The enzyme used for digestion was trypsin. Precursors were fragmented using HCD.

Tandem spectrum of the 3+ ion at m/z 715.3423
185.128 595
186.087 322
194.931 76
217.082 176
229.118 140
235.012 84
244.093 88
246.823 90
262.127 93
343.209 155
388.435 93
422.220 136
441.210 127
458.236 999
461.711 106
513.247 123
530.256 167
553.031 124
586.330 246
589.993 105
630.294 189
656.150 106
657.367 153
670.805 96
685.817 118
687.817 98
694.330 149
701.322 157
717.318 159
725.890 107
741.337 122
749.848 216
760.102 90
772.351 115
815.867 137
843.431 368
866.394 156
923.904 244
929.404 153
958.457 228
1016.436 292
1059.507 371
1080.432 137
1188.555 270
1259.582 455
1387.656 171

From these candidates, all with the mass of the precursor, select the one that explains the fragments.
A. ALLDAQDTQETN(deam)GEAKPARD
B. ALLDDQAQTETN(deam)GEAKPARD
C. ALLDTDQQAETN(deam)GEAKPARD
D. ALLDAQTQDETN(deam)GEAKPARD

Candidate C. The matched b and y ions number 12 for A, 12 for B, 17 for C and 12 for D.

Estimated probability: 0.99
Annotation:
mz,ion
458.236,y4
586.330,y5
657.367,y6
843.431,y8
422.220,y8^2
958.457,y9
1059.507,y10
530.256,y10^2
1188.555,y11
1259.582,y12
630.294,y12^2
1387.656,y13
694.330,y13^2
815.867,y15^2
866.394,y16^2
923.904,y17^2
185.128,b2
441.210,y4-17
685.817,y13-17^2
749.848,y14-17^2
217.082,internal DT
229.118,internal LD
244.093,internal DQ